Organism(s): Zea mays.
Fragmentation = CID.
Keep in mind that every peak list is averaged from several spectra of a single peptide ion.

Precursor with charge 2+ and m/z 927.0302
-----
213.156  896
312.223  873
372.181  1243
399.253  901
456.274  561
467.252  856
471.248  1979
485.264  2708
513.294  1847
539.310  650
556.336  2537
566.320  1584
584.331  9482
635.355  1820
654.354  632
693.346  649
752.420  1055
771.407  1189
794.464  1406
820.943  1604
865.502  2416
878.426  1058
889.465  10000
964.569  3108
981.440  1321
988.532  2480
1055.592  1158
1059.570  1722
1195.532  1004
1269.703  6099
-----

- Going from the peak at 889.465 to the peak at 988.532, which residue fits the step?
  The interval measures 99.067 and matches valine (V), residue mass 99.068.

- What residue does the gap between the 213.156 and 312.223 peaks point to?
  The gap is 99.067, which matches valine (V), residue mass 99.068.

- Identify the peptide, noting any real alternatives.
  VIVSGGAPLAVPVEEFLR, probability 99%

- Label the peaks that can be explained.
  213.156 b2+, 312.223 b3+, 399.253 b4+, 456.274 b5+, 513.294 b6+, 556.336 a7+, 566.320 b7-H2O+, 584.331 b7+, 635.355 y11++, 693.346 y5+, 771.407 y15++, 794.464 b9+, 820.943 y16++, 865.502 b10+, 889.465 y7+, 964.569 b11+, 988.532 y8+, 1059.570 y9+, 1269.703 y11+

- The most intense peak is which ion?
  m/z 889.465 is due to y7+, that is, the last 7 residues (PVEEFLR), charge 1+.

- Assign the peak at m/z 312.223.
  The peak at m/z 312.223 belongs to b3+, i.e. the first 3 residues (VIV), charge 1+.

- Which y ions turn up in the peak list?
  y5, y7, y8, y9, y11, y15 and y16.